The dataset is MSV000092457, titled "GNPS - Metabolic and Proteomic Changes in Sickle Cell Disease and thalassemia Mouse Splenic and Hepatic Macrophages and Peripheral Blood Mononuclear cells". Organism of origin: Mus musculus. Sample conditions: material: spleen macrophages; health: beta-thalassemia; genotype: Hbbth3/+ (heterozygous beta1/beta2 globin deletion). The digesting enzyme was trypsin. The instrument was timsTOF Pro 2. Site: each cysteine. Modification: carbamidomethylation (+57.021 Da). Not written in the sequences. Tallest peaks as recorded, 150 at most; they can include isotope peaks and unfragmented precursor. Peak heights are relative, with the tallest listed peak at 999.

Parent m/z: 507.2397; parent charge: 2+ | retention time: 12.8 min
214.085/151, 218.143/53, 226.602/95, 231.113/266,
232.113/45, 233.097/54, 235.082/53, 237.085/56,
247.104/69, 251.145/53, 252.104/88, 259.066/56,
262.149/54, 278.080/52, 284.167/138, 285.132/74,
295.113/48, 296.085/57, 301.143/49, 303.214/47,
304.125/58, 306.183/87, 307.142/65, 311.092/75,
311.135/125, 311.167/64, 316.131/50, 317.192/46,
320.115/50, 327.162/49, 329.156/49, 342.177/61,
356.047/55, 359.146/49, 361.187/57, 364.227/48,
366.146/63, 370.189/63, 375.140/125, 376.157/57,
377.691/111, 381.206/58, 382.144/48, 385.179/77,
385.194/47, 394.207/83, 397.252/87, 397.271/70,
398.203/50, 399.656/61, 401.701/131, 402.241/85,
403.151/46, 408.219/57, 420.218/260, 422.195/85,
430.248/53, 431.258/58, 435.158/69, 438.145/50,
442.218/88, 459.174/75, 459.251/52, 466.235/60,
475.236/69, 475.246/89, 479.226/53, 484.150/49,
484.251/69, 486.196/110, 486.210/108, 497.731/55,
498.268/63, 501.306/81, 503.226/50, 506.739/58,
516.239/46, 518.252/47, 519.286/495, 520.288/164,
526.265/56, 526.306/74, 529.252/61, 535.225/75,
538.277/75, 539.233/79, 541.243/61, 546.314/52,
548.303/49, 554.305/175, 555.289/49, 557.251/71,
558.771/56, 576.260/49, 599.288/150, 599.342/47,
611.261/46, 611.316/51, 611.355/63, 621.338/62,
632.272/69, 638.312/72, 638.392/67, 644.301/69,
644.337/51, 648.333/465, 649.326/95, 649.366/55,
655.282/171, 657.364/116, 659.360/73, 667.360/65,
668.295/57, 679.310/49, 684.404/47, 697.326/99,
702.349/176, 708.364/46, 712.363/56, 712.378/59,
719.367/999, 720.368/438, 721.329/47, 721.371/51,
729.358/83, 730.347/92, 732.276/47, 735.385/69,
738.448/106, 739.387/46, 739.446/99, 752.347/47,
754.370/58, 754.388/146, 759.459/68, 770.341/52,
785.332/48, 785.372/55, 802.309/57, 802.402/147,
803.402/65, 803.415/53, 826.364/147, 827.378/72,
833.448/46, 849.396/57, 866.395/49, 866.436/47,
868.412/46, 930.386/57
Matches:
* FM[+15.9949]AEVGTSR: 99%
Monoisotopic mass: 1012.4648 Da | Error: +0.1 ppm | Bonds covered: 6 of 8 | Source protein: Signal transducer and transcription activator 6 (Stat6, P52633) | Location: 459-467 | Precursor neutral mass: 1012.465 Da | Order not shown by the fragments: G6-T7, S8-R9
Ion assignments: 719.367 y(7); 519.286 y(5); 648.333 y(6); 720.368 y(7) isotope; 231.113 b(2)-CH4SO; 420.218 y(4); 520.288 y(5) isotope; 802.402 y(8)-CH4SO; 475.236 prec-CH4SO++; 803.402 y(8)-CH4SO isotope; 366.146 b(3); 262.149 y(2); 721.371 y(7) 2nd isotope; 866.395 y(8); 295.113 b(2)